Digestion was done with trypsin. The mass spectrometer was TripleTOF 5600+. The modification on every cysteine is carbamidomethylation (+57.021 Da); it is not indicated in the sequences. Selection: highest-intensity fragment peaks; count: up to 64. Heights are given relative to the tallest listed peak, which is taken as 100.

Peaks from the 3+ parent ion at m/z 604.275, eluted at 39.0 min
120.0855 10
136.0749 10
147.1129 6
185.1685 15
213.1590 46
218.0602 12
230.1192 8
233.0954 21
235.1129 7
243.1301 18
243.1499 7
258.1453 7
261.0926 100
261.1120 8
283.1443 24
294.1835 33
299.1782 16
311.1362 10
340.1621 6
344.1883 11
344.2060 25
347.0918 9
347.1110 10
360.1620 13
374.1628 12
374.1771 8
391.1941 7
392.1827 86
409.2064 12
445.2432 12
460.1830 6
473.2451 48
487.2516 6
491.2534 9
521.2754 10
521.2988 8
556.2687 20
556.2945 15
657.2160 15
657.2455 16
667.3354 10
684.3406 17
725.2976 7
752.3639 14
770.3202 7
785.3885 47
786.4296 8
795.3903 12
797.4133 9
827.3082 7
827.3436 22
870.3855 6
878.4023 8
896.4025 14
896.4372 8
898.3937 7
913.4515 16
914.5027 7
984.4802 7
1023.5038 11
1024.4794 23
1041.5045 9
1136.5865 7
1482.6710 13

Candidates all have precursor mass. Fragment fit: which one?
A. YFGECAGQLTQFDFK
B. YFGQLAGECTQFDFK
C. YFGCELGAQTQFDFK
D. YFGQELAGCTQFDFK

Answer: C
A count of matched b and y ions gives 8 for A, 7 for B, 14 for C and 7 for D.

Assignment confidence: 0.99
Annotated peaks:
y1 147.1129
y2 294.1835
y3 409.2064
y4 556.2687
y5 684.3406
y6 785.3885
y7 913.4515
y8 984.4802
y9 1041.5045
b2 311.1362
b5 657.2455
b6 770.3202
b7 827.3436
b8 898.3937
y3-H2O 391.1941
y3-NH3 392.1827
y7-NH3 896.4025
y9-H2O 1023.5038
y9-NH3 1024.4794
y10-H2O 1136.5865
y13-H2O 1482.6710
a2 283.1443
a3 340.1621
a8 870.3855
internal GC 218.0602
imm(Y) 136.0749